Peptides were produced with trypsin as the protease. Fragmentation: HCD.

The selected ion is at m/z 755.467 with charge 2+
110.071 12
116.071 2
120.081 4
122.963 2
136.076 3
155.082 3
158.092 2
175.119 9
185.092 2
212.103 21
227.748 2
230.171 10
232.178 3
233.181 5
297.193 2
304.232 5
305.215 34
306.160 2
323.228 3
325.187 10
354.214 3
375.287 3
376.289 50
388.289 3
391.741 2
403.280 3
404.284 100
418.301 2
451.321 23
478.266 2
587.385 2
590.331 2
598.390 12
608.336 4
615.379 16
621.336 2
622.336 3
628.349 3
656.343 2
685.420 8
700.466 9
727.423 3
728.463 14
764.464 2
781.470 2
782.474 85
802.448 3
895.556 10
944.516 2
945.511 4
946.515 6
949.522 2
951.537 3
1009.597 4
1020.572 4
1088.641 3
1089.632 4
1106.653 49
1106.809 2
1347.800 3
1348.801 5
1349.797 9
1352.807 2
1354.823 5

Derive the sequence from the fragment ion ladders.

Precursor m/z = 755.467, charge = 2+, neutral mass = 1508.919 Da.

y series, reading in from the C-terminus, initial value water plus a proton (19.018):
y1 451.321: +432.303 = K(+304.21)
y2 598.390: +147.069 = F
y3 685.420: +87.030 = S
y4 782.474: +97.054 = P
y5 895.556: +113.082 = L/I
y6 1009.597: +114.041 = N
y7 1106.653: +97.056 = P
Mass difference, last y ion to MH+: 403.27 = V with the terminal +304.21

Series: b; read from: N-terminus; start: a proton (1.007):
b1 404.284: +403.277 = V with the terminal +304.21
b3 615.379: +211.095 = a mass that would fit N + P
b4 728.463: +113.084 = L/I

Result: (tmtpro)-VPNLPSFK(tmtpro), 1508.921 Da (calculated). Caveat: nothing in these steps tells L from I.

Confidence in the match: 99%
Annotation: 451.321 is y1, 598.390 is y2, 685.420 is y3, 782.474 is y4, 391.741 is y4^2+, 895.556 is y5, 1009.597 is y6, 1106.653 is y7, 404.284 is b1, 615.379 is b3, 728.463 is b4, 764.464 is y4-H2O, 1088.641 is y7-H2O, 1089.632 is y7-NH3, 376.289 is a1, 587.385 is a3, 700.466 is a4, 185.092 is int. PS, 212.103 is int. PN, 325.187 is int. PNL, 656.343 is int. PNLPSF, 120.081 is imm(F), 305.215 is tag ion